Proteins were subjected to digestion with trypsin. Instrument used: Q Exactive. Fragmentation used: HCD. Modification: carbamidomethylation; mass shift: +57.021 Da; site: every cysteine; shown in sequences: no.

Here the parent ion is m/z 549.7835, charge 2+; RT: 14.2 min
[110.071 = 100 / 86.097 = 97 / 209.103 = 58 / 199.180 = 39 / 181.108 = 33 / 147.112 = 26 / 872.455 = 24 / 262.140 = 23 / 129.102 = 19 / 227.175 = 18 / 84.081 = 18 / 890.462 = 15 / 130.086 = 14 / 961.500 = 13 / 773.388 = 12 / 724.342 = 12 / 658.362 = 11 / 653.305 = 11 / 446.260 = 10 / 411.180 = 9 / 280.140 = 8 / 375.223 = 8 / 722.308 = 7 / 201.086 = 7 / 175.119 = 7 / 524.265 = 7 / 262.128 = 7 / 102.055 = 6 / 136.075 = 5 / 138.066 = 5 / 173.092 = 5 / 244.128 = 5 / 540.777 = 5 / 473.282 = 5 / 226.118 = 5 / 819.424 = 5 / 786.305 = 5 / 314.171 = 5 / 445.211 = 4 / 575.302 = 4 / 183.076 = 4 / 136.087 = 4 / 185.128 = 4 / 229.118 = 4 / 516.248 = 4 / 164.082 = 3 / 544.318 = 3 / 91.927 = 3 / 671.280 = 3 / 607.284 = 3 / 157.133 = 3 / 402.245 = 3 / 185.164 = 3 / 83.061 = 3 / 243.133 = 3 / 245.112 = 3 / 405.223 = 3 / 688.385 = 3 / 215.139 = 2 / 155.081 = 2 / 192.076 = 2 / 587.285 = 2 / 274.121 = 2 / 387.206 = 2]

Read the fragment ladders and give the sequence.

Precursor m/z 549.7835, charge 2+, neutral mass 1097.552 Da.

y series, C-terminal residue first, counted from water plus a proton (19.018):
y1 147.112: +128.094 = K
y2 262.140: +115.028 = D
y3 375.223: +113.083 = L/I
y4 446.260: +71.037 = A
y5 575.302: +129.042 = E
y6 688.385: +113.083 = L/I
y7 819.424: +131.039 = M
y8 890.462: +71.038 = A
y9 961.500: +71.038 = A
Step from the last y ion to MH+: 137.06 = H

b-ion series, N-terminus onward, starting at 1.007 (a proton):
b2 209.103: +208.096 = a gap, perhaps A + H
b3 280.140: +71.037 = A
b4 411.180: +131.040 = M
b5 524.265: +113.085 = L/I
b6 653.305: +129.040 = E
b7 724.342: +71.037 = A
Mass difference, last b ion to MH+ minus H2O: 356.21 = a gap, not read here

The spectrum is assigned to HAAMLEALDK, calculated mass 1097.554 Da. The ladders do not distinguish L from I.

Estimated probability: 0.99
Explained peaks:
- y1, 147.112
- y2, 262.140
- y3, 375.223
- y4, 446.260
- y5, 575.302
- y6, 688.385
- y7, 819.424
- y8, 890.462
- y9, 961.500
- b2, 209.103
- b3, 280.140
- b4, 411.180
- b5, 524.265
- b6, 653.305
- b7, 724.342
- y1-H2O, 129.102
- y1-NH3, 130.086
- y2-H2O, 244.128
- y2-NH3, 245.112
- y8-H2O, 872.455
- b3-H2O, 262.128
- a2, 181.108
- precursor-H2O++, 540.777
- int(AL-CO), 157.133
- int(EA-CO), 173.092
- int(EA-H2O), 183.076
- int(AL), 185.128
- int(EA), 201.086
- int(LE-CO), 215.139
- int(LD), 229.118
- int(LE), 243.133
- int(AAM), 274.121
- int(LEA), 314.171
- int(AAML), 387.206
- int(AMLE), 445.211
- imm K-NH3, 84.081
- imm L/I, 86.097
- imm E, 102.055
- imm H, 110.071